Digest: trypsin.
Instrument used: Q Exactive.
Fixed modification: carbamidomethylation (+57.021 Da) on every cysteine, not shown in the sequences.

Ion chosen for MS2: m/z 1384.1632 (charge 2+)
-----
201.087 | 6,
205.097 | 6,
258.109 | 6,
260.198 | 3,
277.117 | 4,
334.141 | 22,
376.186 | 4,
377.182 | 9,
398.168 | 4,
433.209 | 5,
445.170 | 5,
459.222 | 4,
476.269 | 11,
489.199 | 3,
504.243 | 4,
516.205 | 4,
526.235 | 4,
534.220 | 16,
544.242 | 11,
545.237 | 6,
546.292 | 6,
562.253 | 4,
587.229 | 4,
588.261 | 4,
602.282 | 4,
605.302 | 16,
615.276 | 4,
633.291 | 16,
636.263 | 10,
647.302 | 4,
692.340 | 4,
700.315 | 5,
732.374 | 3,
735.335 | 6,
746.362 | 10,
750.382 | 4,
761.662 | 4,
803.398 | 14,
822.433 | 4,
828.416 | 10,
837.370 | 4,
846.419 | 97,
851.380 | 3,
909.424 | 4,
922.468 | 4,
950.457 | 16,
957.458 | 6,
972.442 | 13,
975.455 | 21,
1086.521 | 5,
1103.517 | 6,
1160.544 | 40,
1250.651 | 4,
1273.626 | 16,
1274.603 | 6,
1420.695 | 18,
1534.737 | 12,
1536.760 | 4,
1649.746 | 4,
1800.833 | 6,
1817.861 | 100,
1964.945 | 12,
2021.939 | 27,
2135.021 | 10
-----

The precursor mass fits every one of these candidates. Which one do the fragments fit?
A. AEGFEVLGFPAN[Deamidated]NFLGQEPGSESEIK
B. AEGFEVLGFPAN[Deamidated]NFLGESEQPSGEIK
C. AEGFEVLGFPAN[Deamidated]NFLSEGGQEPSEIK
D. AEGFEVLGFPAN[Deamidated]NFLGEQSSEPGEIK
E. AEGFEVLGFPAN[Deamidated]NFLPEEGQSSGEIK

A, i.e. AEGFEVLGFPAN[Deamidated]NFLGQEPGSESEIK. In terms of matched b and y ions, the counts are 23 for A, 19 for B, 19 for C, 20 for D and 18 for E.

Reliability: 95%
Identified fragments:
201.087 → b2
205.097 → internal GF
258.109 → b3
260.198 → y2
277.117 → internal FE
334.141 → internal EGF
376.186 → internal FEV
398.168 → internal PAN[Deamidated]N
433.209 → internal GFEV
476.269 → y4
516.205 → b5-H2O
534.220 → b5
545.237 → internal PAN[Deamidated]NF
587.229 → internal PGSESE
615.276 → b6-H2O
633.291 → b6
692.340 → y6
746.362 → b7
803.398 → b8
828.416 → y8-H2O
846.419 → y8
909.424 → y17^2
922.468 → a9
950.457 → b9
957.458 → y9-H2O
975.455 → y9
1103.517 → y10
1160.544 → y11
1273.626 → y12
1420.695 → y13
1534.737 → y14
1649.746 → y15
1800.833 → y17-NH3
1817.861 → y17
1964.945 → y18
2021.939 → y19
2135.021 → y20